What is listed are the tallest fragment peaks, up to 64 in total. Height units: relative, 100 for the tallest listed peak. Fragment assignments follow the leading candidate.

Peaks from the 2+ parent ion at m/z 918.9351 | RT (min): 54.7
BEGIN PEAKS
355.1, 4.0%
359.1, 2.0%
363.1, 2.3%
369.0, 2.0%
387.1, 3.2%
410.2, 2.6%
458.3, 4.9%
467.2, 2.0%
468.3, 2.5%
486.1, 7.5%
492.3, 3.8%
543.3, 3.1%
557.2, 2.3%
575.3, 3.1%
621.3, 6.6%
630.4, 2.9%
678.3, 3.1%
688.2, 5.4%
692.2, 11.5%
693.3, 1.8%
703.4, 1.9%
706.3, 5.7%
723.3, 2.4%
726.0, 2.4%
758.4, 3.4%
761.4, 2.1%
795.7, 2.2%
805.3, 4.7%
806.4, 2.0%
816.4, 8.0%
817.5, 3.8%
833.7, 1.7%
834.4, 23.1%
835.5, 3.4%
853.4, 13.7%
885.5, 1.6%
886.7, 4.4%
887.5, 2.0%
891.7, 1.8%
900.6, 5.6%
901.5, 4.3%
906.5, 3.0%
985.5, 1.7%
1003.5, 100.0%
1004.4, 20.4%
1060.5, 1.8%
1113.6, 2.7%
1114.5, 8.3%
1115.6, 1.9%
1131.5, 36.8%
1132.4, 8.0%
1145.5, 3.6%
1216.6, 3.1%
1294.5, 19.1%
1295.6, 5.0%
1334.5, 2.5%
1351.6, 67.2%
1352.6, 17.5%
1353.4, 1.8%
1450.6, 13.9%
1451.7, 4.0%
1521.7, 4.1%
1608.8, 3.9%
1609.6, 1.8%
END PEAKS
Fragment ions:
  363.1 y3 +MGR
  492.3 y4 +E
  621.3 y5 +E
  692.2 y6 +A
  805.3 y7 +L
  906.5 y8 +T
  1003.5 y9 +P
  1131.5 y10 +Q
  1294.5 y11 +Y
  1351.6 y12 +G
  1450.6 y13 +V
  726.0 y13++
  1521.7 y14 +A
  761.4 y14++
  1608.8 y15 +S
  853.4 y16++ +P
  387.1 b4
  486.1 b5 +V
  543.3 b6 +G
  706.3 b7 +Y
  834.4 b8 +Q
  1145.5 b11 +PTL
  1216.6 b12 +A
  985.5 y9-H2O
  1113.6 y10-H2O
  1114.5 y10-NH3
  557.2 y10-H2O++
  468.3 b5-H2O
  688.2 b7-H2O
  816.4 b8-H2O
  359.1 a4
  458.3 a5
  678.3 a7
  693.3 y6 M+1
  817.5 b8-H2O M+1
  835.5 b8 M+1
  1004.4 y9 M+1
  1115.6 y10-NH3 M+1
  1132.4 y10 M+1
  1295.6 y11 M+1
  1352.6 y12 M+1
  1451.7 y13 M+1
  1609.6 y15 M+1
What it could be: {"MPSAVGYQPTLAEEMGR": "very strong, 99%"}
Modified residues: none
Calculated mass: 1835.8546 Da
Matched intensity: 89%
Cleavages seen: 14 of 16
Precursor neutral mass: 1835.856 Da

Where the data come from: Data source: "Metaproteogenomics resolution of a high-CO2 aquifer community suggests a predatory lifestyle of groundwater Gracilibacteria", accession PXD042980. Experimental condition: organism: groundwater microbial community; material: filtered groundwater biomass; setting: high-CO2 cold-water geyser groundwater; extract: SDS protein extract, in-gel tryptic digest. The protease here was trypsin. Acquisition: CID on LTQ Orbitrap Elite. Fragment m/z values are accurate only to about 0.5.